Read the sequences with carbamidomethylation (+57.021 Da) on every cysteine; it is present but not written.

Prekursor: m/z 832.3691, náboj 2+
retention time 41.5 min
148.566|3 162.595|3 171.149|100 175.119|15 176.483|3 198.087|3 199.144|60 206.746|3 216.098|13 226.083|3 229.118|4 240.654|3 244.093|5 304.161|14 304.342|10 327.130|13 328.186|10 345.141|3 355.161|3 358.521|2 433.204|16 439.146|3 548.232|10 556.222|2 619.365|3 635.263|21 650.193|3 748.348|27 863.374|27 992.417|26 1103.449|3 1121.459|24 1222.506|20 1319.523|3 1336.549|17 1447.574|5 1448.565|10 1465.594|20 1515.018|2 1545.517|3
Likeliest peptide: VVENTEEDLSDEER, very high, 99%
Chemical formula: C66H106N18O32
Error: +1.0 ppm
Explained intensity: 91%
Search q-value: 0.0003
Measured neutral mass: 1662.724 Da
Stretches of unproven order: none
Ion assignments:
148.566|3[?] 162.595|3[?] 171.149|100[a(2)] 175.119|15[y(1)] 176.483|3[?] 198.087|3[internal-NT-H2O] 199.144|60[b(2)] 206.746|3[?] 216.098|13[internal-NT] 226.083|3[internal-EN-H2O] 229.118|4[internal-VE] 240.654|3[?] 244.093|5[internal-EN] 304.161|14[y(2)] 304.342|10[?] 327.130|13[internal-ENT-H2O] 328.186|10[b(3)] 345.141|3[internal-ENT] 355.161|3[?] 358.521|2[?] 433.204|16[y(3)] 439.146|3[?] 548.232|10[y(4)] 556.222|2[?] 619.365|3[?] 635.263|21[y(5)] 650.193|3[?] 748.348|27[y(6)] 863.374|27[y(7)] 992.417|26[y(8)] 1103.449|3[y(9)-H2O] 1121.459|24[y(9)] 1222.506|20[y(10)] 1319.523|3[y(11)-NH3] 1336.549|17[y(11)] 1447.574|5[y(12)-H2O] 1448.565|10[y(12)-NH3] 1465.594|20[y(12)] 1515.018|2[?] 1545.517|3[?]

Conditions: Enzymatic digestion was performed using trypsin. The peptides were measured on Q Exactive.